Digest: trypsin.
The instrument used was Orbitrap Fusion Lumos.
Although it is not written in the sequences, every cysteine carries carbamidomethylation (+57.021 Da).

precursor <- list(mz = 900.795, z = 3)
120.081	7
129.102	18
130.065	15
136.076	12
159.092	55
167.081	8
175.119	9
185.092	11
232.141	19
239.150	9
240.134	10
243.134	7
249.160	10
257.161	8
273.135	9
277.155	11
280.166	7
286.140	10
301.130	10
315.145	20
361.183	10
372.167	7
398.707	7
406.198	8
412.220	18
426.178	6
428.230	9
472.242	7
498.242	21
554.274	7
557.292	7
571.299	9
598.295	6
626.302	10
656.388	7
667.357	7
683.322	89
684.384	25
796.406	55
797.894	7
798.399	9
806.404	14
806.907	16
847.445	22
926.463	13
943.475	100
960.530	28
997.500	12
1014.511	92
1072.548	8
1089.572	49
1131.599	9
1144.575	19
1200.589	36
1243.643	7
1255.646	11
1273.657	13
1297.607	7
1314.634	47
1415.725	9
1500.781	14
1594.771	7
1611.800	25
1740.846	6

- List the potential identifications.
  KQWQIYIEPSINWAFLGQHEGR - 99%

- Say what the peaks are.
  m/z 175.119: y1+
m/z 232.141: y2+
m/z 361.183: y3+
m/z 498.242: y4+
m/z 626.302: y5+
m/z 683.322: y6+
m/z 796.406: y7+
m/z 398.707: y7++
m/z 943.475: y8+
m/z 472.242: y8++
m/z 1014.511: y9+
m/z 1200.589: y10+
m/z 1314.634: y11+
m/z 1611.800: y14+
m/z 806.404: y14++
m/z 1740.846: y15+
m/z 257.161: b2+
m/z 571.299: b4+
m/z 684.384: b5+
m/z 847.445: b6+
m/z 960.530: b7+
m/z 1089.572: b8+
m/z 1273.657: b10+
m/z 1500.781: b12+
m/z 1297.607: y11-NH3+
m/z 1594.771: y14-NH3+
m/z 797.894: y14-NH3++
m/z 239.150: b2-H2O+
m/z 240.134: b2-NH3+
m/z 120.081: b2-H2O++
m/z 554.274: b4-NH3+
m/z 667.357: b5-NH3+
m/z 1072.548: b8-NH3+
m/z 1255.646: b10-H2O+
m/z 656.388: a5+
m/z 167.081: int. PS-H2O
m/z 185.092: int. PS
m/z 243.134: int. IE
m/z 249.160: int. IY-CO
m/z 273.135: int. NW-CO
m/z 277.155: int. IY
m/z 301.130: int. NW
m/z 315.145: int. QW
m/z 372.167: int. NWA
m/z 406.198: int. YIE
m/z 412.220: int. PSIN
m/z 428.230: int. WQI
m/z 598.295: int. PSINW
m/z 136.076: imm. Y
m/z 159.092: imm. W
m/z 798.399: y14-NH3++ iso1
m/z 806.907: y14++ iso1

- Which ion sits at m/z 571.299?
  m/z 571.299 is b4+: the first 4 residues (KQWQ), charge 1+.